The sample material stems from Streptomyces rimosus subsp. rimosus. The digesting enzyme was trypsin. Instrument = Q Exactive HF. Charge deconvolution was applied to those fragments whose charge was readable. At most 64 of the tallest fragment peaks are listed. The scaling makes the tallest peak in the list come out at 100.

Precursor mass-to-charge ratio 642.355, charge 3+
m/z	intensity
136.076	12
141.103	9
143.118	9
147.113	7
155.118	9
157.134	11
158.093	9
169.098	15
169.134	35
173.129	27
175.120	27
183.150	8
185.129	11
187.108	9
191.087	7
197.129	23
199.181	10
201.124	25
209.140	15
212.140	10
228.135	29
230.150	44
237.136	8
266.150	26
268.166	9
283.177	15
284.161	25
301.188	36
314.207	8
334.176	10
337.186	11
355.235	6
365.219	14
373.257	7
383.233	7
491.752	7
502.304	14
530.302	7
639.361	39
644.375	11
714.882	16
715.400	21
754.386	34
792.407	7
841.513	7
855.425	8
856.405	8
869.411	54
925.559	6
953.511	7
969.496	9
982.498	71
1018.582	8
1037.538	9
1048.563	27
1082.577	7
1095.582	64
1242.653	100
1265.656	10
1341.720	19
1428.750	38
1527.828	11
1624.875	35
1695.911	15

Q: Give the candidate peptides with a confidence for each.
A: {"TKAPVSVFLLDDHEVVR": "99%"}

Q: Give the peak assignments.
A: [(175.120, "y1"), (373.257, "y3"), (502.304, "y4"), (639.361, "y5"), (754.386, "y6"), (869.411, "y7"), (982.498, "y8"), (491.752, "y8^2+"), (1095.582, "y9"), (1242.653, "y10"), (1341.720, "y11"), (1428.750, "y12"), (714.882, "y12^2+"), (1527.828, "y13"), (1624.875, "y14"), (1695.911, "y15"), (230.150, "b2"), (301.188, "b3"), (158.093, "y1-17"), (212.140, "b2-18"), (283.177, "b3-18"), (284.161, "b3-17"), (925.559, "b9-18"), (141.103, "internal AP-28"), (169.098, "internal AP"), (169.134, "internal PV-28"), (187.108, "internal VS"), (197.129, "internal PV"), (268.166, "internal APV"), (334.176, "internal SVF"), (383.233, "internal PVSV"), (530.302, "internal PVSVF")]